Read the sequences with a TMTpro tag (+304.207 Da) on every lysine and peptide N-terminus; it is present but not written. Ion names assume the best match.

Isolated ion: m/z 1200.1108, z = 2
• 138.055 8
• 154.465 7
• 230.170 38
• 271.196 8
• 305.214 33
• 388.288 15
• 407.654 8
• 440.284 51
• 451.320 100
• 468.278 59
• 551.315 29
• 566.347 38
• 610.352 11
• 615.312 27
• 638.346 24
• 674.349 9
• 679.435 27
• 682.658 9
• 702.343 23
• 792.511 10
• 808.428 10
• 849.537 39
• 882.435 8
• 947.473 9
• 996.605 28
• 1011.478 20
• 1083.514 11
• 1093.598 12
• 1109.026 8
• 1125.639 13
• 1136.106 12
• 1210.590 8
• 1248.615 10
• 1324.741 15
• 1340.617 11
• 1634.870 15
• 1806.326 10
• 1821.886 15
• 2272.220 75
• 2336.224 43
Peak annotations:
451.320  y1
566.347  y2
679.435  y3
792.511  y4
849.537  y5
996.605  y6
1125.639  y7
1324.741  y9
468.278  b1
615.312  b2
702.343  b3
551.315  b2-CH4SO
638.346  b3-CH4SO
882.435  b5-CH4SO
1011.478  b6-CH4SO
440.284  a1
674.349  a3
305.214  tag ion
Leading candidate: YM[Oxidation]SPM[Oxidation]EAQEFGILDK, 0.99
Mods: oxidation on M2 and oxidation on M5
Chemical formula: C94[13C]14H169N19[15N]4O33S2
Matched intensity: 61%
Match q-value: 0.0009
From protein: ATP-dependent Clp protease proteolytic subunit, mitochondrial (Clpp, O88696)
Residues: 225-239
Protein's organism: Mus musculus
Residues the ladder does not order: P4-E6, A7-Q8

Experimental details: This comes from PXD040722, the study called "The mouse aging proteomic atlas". The biological source of the sample is Mus musculus. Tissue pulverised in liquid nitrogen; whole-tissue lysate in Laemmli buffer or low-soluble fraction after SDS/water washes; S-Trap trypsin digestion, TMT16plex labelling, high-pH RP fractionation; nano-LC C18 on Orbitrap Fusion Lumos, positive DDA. Sample conditions: strain: C57BL/6J; genotype: wild type; mixed in run: ages 6, 15, 24 and 30 months. The proteins underwent trypsin digestion. Spectra from Orbitrap Fusion Lumos.